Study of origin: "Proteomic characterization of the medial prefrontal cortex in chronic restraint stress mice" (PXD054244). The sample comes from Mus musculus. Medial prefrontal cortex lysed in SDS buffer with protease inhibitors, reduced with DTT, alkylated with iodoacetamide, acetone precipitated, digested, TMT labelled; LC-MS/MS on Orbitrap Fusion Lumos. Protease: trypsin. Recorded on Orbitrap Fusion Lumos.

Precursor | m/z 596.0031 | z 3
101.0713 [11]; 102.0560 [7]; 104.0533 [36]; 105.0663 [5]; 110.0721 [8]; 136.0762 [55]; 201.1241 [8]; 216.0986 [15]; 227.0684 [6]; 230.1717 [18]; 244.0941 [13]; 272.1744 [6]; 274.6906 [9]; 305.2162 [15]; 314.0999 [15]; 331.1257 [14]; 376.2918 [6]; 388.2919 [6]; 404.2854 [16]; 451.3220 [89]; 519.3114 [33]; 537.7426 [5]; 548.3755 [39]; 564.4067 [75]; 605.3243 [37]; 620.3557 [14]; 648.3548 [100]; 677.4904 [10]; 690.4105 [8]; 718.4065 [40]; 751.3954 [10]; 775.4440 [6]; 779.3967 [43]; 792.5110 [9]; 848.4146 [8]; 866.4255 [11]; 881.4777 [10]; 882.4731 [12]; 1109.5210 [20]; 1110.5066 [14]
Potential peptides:
- (+304.21)-VDEMSQDIIK(+304.21), confident, 99%
Precursor mass error: +2.0 ppm; Intensity explained: 63%; Protein: Eukaryotic translation initiation factor 3 subunit H (Eif3h, Q91WK2); Position in protein: 250-259; Taxon: Mus musculus; Residues the ladder does not order: none
Labelled peaks: 101.0713 (imm(Q)), 102.0560 (imm(E)), 104.0533 (imm(M)), 216.0986 (internal SQ), 244.0941 (internal QD), 305.2162 (tag ion), 331.1257 (internal SQD), 376.2918 (a1), 404.2854 (b1), 451.3220 (y1), 519.3114 (b2), 564.4067 (y2), 620.3557 (a3), 648.3548 (b3), 677.4904 (y3), 779.3967 (b4), 792.5110 (y4), 848.4146 (b5-H2O), 866.4255 (b5), 1109.5210 (b7)